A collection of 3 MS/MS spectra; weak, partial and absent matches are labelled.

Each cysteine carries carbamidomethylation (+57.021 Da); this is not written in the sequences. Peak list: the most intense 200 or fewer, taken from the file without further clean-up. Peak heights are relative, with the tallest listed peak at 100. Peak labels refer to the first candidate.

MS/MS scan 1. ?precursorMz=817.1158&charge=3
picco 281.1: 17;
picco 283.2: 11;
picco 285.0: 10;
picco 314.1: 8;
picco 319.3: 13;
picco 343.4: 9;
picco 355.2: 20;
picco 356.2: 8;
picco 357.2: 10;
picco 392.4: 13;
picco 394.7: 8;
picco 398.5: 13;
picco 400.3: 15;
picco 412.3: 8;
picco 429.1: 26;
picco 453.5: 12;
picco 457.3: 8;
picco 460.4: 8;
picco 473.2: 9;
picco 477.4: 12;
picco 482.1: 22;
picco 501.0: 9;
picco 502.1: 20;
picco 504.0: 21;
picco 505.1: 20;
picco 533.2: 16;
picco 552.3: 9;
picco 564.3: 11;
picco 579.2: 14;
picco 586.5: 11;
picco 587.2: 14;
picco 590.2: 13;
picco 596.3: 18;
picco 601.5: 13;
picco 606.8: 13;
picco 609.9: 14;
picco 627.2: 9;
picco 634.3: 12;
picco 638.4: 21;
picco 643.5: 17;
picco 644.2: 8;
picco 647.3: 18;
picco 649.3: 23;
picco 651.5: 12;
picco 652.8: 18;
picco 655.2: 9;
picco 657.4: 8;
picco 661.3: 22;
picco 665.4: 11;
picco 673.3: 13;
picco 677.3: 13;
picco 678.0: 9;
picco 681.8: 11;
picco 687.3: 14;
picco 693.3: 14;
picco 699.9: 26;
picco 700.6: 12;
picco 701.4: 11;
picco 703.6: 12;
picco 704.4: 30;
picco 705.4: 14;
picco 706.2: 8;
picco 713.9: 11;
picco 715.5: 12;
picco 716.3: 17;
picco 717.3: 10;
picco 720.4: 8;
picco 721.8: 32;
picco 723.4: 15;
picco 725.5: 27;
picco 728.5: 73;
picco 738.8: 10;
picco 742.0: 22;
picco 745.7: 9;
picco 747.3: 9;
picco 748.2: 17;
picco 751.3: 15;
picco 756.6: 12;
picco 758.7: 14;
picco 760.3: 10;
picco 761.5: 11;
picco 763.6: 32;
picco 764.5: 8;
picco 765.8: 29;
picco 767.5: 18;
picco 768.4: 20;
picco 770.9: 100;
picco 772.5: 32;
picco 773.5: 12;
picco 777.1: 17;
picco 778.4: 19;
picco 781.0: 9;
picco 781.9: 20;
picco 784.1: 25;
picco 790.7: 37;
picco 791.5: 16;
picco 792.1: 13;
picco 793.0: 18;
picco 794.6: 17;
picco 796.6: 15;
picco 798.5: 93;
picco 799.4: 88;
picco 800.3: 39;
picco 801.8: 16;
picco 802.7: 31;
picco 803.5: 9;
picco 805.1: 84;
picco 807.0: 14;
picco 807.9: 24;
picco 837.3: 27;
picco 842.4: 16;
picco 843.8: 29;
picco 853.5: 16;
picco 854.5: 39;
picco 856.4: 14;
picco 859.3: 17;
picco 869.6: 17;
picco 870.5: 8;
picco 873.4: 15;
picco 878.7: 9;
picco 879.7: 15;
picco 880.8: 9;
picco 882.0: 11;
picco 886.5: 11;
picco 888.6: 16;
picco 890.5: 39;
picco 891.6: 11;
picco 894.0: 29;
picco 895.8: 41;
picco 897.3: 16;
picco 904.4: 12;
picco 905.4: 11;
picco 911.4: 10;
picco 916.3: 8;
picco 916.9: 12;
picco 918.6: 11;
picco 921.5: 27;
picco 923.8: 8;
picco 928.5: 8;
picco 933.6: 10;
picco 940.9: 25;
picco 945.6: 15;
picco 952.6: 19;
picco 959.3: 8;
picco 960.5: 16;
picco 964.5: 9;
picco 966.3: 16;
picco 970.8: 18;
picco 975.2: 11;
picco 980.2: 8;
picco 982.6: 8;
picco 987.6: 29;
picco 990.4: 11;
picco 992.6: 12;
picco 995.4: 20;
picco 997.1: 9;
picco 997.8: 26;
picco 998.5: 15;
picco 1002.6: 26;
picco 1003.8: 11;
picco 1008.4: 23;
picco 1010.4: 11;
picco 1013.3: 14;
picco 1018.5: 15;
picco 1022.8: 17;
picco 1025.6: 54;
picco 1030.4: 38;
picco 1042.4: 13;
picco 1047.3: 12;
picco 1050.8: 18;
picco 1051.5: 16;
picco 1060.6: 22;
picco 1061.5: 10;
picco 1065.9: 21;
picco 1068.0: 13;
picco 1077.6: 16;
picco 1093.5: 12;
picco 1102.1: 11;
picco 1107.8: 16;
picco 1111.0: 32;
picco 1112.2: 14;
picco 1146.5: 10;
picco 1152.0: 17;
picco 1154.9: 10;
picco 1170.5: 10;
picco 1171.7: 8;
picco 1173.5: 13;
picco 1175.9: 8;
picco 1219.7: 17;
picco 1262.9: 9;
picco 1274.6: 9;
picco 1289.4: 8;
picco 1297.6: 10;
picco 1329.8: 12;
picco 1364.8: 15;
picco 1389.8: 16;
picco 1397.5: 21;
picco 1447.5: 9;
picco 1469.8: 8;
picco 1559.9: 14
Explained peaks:
| m/z | ion |
|---|---|
| 319.3 | y3 +TAK |
| 477.4 | y5 +AS |
| 590.2 | y6 +L |
| 704.4 | y7 +N |
| 890.5 | y8 +W |
| 1111.0 | y21^2+ |
| 661.3 | b6 |
| 921.5 | b8 +FL |
| 1008.4 | b9 +S |
| 638.4 | b12^2+ +PGL |
| 770.9 | b15-H2O^2+ |
| 1060.6 | y10 or y20^2+ |
| 705.4 | y7 13C |
| 891.6 | y8 13C |
Likeliest peptide: NLTFANFLSPGLIGIWNLASTAK with an M+1 precursor [leaning, 75%]

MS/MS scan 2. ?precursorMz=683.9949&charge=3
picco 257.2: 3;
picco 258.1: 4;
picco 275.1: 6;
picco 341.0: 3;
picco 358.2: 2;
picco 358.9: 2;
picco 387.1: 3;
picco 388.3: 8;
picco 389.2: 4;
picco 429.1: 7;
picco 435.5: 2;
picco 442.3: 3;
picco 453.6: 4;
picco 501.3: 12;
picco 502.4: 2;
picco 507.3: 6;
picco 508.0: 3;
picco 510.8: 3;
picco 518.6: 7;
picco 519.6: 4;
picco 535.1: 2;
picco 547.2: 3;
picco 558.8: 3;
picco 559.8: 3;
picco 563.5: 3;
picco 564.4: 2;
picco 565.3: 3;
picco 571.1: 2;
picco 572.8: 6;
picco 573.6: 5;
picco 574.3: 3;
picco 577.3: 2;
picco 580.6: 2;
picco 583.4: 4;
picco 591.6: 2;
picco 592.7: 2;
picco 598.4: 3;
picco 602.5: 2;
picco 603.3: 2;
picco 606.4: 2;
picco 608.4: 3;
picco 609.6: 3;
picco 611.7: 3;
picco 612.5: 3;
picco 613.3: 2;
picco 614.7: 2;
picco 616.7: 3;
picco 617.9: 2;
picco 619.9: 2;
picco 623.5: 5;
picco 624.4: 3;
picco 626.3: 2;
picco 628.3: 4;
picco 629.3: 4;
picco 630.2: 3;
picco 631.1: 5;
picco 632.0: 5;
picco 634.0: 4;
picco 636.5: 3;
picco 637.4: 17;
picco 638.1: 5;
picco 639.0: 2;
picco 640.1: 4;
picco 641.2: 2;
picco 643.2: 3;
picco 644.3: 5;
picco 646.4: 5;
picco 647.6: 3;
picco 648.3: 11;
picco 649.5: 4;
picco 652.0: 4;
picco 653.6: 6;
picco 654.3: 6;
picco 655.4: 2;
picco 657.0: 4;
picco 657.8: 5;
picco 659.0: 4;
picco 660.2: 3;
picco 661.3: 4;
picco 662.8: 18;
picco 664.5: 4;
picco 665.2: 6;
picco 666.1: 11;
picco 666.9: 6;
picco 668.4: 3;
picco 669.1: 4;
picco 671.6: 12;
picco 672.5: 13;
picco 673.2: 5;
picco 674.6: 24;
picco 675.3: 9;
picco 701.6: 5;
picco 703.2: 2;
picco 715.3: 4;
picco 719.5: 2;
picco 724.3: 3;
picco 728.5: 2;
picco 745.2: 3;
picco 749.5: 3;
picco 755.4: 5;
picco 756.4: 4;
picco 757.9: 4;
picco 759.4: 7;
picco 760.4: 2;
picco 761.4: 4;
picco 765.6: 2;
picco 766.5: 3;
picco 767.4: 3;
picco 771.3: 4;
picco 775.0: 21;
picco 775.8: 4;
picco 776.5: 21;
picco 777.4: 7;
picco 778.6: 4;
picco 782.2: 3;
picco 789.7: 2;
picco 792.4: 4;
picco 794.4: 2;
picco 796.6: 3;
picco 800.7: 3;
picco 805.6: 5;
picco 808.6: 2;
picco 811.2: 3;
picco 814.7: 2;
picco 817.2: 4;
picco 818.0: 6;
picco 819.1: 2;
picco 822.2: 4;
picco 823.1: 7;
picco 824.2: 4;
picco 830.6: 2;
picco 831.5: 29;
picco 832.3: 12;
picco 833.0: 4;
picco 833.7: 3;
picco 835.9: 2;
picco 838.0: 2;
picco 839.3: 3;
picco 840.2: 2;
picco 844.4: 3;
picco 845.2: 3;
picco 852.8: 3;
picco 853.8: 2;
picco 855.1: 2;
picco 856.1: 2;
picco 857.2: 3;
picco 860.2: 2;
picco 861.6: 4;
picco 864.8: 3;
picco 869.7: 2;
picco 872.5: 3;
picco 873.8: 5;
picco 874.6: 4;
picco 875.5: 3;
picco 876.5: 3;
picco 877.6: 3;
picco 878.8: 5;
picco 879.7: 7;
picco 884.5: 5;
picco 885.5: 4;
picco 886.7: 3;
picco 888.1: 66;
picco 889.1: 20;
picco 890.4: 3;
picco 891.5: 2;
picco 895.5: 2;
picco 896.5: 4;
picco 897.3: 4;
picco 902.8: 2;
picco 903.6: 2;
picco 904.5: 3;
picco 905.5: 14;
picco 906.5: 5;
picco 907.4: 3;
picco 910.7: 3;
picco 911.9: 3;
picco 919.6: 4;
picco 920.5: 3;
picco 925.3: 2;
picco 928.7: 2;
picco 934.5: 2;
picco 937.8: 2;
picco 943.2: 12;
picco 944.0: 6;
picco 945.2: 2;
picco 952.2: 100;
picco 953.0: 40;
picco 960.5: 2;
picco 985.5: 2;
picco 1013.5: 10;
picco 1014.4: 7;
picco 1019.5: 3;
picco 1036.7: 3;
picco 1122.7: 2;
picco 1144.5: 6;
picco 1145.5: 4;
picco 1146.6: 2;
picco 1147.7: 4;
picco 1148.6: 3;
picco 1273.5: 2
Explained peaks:
| m/z | ion |
|---|---|
| 275.1 | y2 +QK |
| 388.3 | y3 +L |
| 501.3 | y4 +L |
| 648.3 | y5 +M[Oxidation] |
| 776.5 | y6 +Q |
| 905.5 | y7 +E |
| 755.4 | b6 |
| 884.5 | b7 +E |
| 1013.5 | b8 +E |
| 1144.5 | b9 +M |
| 1273.5 | b10 +E |
| 637.4 | b10^2+ |
| 775.0 | b12^2+ +QM[Oxidation] |
| 831.5 | b13^2+ +L |
| 888.1 | b14^2+ +L |
| 952.2 | b15^2+ +Q |
| 943.2 | b15-H2O^2+ |
| 502.4 | y4 13C |
| 649.5 | y5 13C |
| 777.4 | y6 13C |
| 906.5 | y7 13C |
| 1014.4 | b8 13C |
| 1145.5 | b9 13C |
Likeliest peptide: LHEDLFEEMEQM[Oxidation]LLQK with an M+1 precursor [confident, 99%]
Modifications: oxidation on M12
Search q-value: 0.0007
Taxon: Ceratopteris richardii

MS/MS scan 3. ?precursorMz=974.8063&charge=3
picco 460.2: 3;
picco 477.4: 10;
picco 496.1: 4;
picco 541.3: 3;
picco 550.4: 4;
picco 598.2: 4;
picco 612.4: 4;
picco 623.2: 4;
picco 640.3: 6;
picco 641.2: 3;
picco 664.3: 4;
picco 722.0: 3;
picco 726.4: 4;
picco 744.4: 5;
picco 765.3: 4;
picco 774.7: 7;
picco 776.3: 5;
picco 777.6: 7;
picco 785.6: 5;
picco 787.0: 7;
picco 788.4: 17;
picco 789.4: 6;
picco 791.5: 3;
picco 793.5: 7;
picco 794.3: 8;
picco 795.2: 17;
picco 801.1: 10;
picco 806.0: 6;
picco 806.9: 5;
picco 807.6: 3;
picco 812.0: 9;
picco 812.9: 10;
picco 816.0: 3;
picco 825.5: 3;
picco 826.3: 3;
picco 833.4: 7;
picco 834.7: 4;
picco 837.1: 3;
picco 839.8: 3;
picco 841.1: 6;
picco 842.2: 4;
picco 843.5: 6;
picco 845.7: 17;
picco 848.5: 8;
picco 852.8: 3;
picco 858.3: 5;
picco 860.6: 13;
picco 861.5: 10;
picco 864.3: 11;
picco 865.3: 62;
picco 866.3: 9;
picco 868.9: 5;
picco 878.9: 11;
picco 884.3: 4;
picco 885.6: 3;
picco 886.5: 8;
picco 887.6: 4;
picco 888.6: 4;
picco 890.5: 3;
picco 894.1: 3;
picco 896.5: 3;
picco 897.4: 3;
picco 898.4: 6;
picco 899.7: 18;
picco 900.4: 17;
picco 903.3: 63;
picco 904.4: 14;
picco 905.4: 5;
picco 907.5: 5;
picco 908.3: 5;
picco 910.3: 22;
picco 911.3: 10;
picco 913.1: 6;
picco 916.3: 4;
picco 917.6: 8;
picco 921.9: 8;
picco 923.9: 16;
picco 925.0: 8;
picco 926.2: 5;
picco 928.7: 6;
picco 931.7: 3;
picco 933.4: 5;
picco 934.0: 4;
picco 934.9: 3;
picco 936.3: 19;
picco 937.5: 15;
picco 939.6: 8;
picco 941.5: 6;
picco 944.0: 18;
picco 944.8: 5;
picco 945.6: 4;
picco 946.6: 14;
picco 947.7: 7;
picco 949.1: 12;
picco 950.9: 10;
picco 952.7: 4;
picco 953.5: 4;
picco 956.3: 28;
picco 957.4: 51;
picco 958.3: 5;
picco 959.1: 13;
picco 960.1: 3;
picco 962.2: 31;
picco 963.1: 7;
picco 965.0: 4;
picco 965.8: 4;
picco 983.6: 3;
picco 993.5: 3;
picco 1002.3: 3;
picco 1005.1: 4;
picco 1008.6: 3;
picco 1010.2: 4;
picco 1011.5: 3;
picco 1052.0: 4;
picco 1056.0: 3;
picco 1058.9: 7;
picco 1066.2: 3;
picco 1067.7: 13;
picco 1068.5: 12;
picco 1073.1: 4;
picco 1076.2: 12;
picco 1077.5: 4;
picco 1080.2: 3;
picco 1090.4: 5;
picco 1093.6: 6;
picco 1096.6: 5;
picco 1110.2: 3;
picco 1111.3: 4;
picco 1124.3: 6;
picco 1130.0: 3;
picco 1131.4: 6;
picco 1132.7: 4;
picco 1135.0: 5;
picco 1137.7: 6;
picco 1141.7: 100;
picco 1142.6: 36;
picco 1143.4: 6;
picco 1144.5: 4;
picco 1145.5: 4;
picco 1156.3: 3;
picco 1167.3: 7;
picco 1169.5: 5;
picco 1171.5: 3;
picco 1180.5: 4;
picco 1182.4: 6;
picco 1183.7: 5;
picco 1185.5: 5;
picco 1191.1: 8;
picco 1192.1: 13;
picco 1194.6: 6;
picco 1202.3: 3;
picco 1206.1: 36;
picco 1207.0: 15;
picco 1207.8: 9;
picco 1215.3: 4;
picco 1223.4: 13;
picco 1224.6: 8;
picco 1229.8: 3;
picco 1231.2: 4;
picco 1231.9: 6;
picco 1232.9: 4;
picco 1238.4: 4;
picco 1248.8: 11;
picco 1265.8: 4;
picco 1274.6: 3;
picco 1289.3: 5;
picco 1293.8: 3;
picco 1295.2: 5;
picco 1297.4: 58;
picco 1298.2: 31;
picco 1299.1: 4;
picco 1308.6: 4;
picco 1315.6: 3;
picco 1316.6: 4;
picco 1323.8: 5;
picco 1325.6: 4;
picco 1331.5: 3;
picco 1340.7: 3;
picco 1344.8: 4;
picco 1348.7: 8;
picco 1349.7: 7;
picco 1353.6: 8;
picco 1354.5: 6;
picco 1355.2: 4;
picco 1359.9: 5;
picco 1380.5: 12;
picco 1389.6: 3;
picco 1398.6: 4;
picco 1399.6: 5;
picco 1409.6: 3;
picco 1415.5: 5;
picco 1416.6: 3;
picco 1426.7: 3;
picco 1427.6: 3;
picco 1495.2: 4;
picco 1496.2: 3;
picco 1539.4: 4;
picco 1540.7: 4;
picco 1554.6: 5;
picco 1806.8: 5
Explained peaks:
| m/z | ion |
|---|---|
| 477.4 | y5 |
| 788.4 | y8 +PVD |
| 1194.6 | y11 +YKD |
| 950.9 | y17^2+ |
| 1141.7 | y21^2+ |
| 1248.8 | y23^2+ +DV |
| 1297.4 | y24^2+ +P |
| 865.3 | y24^3+ |
| 936.3 | y26^3+ +VN |
| 541.3 | b5 |
| 640.3 | b6 +V |
| 1067.7 | b19^2+ |
| 1223.4 | b22^2+ +PVD |
| 903.3 | y9 or y25^3+ |
| 641.2 | b6 13C |
| 789.4 | y8 13C |
Likeliest peptide: DVNPDVPSVVKGDEFEYKDPVDGSVSK with an M+1 precursor [fairly confident, 90%]
Modifications: none
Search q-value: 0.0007
Taxon: Ceratopteris richardii

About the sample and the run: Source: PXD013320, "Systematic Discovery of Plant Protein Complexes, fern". Sample: Ceratopteris richardii. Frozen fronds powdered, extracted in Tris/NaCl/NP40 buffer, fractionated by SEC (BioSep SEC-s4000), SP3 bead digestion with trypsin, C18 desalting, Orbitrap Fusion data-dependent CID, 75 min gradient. Conditions of this sample: run type: fraction series; material: frond extract; extract: native extract, size exclusion chromatography. For digestion, trypsin was used. The peptides were measured on Orbitrap Fusion. MS2 resolution: low (0.5 m/z tolerance).